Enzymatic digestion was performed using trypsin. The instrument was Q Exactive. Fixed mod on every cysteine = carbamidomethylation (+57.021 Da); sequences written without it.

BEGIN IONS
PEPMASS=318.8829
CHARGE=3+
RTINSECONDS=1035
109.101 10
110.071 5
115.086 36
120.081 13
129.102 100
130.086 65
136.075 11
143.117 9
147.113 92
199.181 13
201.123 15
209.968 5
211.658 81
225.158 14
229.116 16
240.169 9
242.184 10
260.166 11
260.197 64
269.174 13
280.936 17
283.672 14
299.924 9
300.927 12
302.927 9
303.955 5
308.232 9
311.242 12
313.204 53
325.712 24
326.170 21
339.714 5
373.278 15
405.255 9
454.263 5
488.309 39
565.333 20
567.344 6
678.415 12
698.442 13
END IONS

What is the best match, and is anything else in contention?
KKPLDIIK (99%)

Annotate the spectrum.
b2++ = 129.102; y1-NH3 = 130.086; y1 = 147.113; int LD-CO = 201.123; int LD = 229.116; b2-NH3 = 240.169; y2-H2O = 242.184; y2 = 260.197; prec-NH3+++ = 313.204; int PLD = 326.170; b6-NH3++ = 339.714; y3 = 373.278; y7-NH3++ = 405.255; int KPLD = 454.263; y4 = 488.309; b5-NH3 = 565.333; b6-NH3 = 678.415; y6 = 698.442

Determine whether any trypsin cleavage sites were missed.
The peptide has 1, after K1.

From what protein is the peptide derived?
Carboxypeptidase 1 (ypwA, P50848), residues 468 to 475.